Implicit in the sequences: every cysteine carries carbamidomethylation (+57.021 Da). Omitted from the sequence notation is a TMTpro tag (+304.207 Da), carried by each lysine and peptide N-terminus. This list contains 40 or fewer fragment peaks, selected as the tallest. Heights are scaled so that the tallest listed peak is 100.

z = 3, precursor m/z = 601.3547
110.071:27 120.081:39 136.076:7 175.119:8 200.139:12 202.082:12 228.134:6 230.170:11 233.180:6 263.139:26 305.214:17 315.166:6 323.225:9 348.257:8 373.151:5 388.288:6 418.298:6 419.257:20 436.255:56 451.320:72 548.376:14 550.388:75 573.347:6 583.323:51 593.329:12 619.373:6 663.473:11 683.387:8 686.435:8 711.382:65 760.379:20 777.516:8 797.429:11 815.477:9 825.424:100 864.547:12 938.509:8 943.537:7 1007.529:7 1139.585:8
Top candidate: MFQNISNIVK
Estimated probability: 99%
Mods: only the fixed ones
Chemical formula: C69[13C]14H138N16[15N]4O21S
Precursor mass error: +0.3 ppm
Explained intensity: 73%
Backbone bonds with an ion: 9 of 9
Protein's organism: Rattus norvegicus
Fragment assignments: y1 (451.320); y2 (550.388); y3 (663.473); y4 (777.516); y5 (864.547); b1 (436.255); b2 (583.323); b3 (711.382); b4 (825.424); b5 (938.509); b7 (1139.585); b6-H2O (1007.529); a3 (683.387); a4 (797.429); internal NI-CO (200.139); internal SN (202.082); internal NI (228.134); internal NIS (315.166); imm. F (120.081); intact tag (305.214)

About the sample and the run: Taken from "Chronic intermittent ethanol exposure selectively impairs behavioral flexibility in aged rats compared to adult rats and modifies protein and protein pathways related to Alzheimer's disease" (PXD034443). Sample from Rattus norvegicus. Recorded for this sample: material: hippocampus; time: young adult (8 weeks old at start); tmt mix: ethanol gavage and water gavage rats; fraction: 21. Protein cleavage by trypsin. Run on Q Exactive HF.